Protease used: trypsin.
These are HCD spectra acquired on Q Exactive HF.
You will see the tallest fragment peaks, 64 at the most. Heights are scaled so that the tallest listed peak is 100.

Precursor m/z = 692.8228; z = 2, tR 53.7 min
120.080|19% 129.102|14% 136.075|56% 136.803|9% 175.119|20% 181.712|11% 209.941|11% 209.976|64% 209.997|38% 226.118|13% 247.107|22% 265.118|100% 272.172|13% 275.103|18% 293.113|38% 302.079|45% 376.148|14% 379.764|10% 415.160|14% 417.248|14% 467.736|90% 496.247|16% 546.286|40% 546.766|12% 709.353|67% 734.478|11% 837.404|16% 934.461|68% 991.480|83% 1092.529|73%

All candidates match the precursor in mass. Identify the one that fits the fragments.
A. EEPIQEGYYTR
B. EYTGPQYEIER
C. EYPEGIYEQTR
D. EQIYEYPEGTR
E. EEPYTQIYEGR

Answer B: EYTGPQYEIER. Matching b and y ions: 1 for A, 12 for B, 4 for C, 1 for D and 1 for E.

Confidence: 99%
Interpreted peaks:
136.075 → Y immonium
175.119 → y1
226.118 → int(PQ)
265.118 → a2
275.103 → b2-H2O
293.113 → b2
376.148 → b3-H2O
417.248 → y3
467.736 → y7^2+
496.247 → y8^2+
546.286 → y4
546.766 → y9^2+
709.353 → y5
837.404 → y6
934.461 → y7
991.480 → y8
1092.529 → y9